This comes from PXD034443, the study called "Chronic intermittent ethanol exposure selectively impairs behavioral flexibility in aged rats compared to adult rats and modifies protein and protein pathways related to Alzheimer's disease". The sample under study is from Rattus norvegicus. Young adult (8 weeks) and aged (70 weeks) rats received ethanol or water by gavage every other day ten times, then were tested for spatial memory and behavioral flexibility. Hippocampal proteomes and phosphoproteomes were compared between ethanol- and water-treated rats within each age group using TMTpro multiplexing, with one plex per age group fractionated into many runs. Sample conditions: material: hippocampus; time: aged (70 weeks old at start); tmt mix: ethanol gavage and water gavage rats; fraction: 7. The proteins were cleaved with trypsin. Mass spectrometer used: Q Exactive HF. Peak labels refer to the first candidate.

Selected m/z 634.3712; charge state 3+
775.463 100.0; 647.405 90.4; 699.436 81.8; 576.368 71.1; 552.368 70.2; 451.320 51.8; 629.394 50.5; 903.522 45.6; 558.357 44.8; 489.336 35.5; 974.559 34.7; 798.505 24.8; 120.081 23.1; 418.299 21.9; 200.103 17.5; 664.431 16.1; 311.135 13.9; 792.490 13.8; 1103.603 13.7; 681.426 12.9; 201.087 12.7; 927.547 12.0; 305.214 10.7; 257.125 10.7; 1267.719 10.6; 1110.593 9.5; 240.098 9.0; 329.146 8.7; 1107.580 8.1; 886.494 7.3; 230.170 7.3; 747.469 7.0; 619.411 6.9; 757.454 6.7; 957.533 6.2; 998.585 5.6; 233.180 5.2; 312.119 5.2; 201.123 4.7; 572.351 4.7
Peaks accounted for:
120.081 → imm(F)
200.103 → AQ internal
201.087 → AE internal
257.125 → QQ internal
305.214 → intact tag
311.135 → QAE-H2O internal
329.146 → QAE internal
418.299 → b(1)+
451.320 → y(1)+
489.336 → b(2)+
552.368 → y(2)+
558.357 → b(3)-H2O+
576.368 → b(3)+
619.411 → a(4)+
629.394 → b(4)-H2O+
647.405 → b(4)+
681.426 → y(3)-H2O+
699.436 → y(3)+
747.469 → a(5)+
757.454 → b(5)-H2O+
775.463 → b(5)+
798.505 → y(4)+
886.494 → b(6)-NH3+
903.522 → b(6)+
927.547 → y(5)+
957.533 → b(7)-NH3+
974.559 → b(7)+
998.585 → y(6)+
1103.603 → b(8)+
ID: (tmtpro)-LASAQQAEVFTK(tmtpro), probability 0.99
Mods: a TMTpro tag on the N-terminus and a TMTpro tag on K12 | Calculated mass: 1900.0915 Da | Error: +0.1 ppm | Backbone bonds with an ion: 11 of 11 | Protein: Coiled-coil domain containing 136 (Ccdc136, D4AAR7) | Taxon: Rattus norvegicus